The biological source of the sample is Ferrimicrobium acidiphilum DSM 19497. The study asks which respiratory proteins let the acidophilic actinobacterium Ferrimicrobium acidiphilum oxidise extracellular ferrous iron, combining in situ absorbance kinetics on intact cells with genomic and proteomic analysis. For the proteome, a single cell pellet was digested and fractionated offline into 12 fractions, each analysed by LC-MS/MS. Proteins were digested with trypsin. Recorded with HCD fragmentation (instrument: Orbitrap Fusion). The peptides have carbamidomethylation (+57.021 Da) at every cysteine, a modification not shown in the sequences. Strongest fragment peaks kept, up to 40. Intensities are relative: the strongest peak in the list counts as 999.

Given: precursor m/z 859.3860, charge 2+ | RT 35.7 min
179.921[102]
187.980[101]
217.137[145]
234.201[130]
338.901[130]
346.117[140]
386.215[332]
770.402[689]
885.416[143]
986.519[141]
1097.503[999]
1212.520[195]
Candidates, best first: {"LMNFDPDDPTWPNR": "90%"}
Mods: none | Elemental formula: C76H108N20O24S | Share of listed intensity explained: 77% | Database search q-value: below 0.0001 | Source protein: Transketolase (tkt3, A0A0D8FUT9) | Residues: 45-58 | Taxon: Ferrimicrobium acidiphilum | Observed mass: 1716.757 Da | Residues whose order the peaks leave open: L1-F4, P6-D7, P9-W11, P12-R14
Annotated peaks:
ion	m/z
a2	217.137
y3	386.215
y6	770.402
y7	885.416
y9	1097.503
y10	1212.520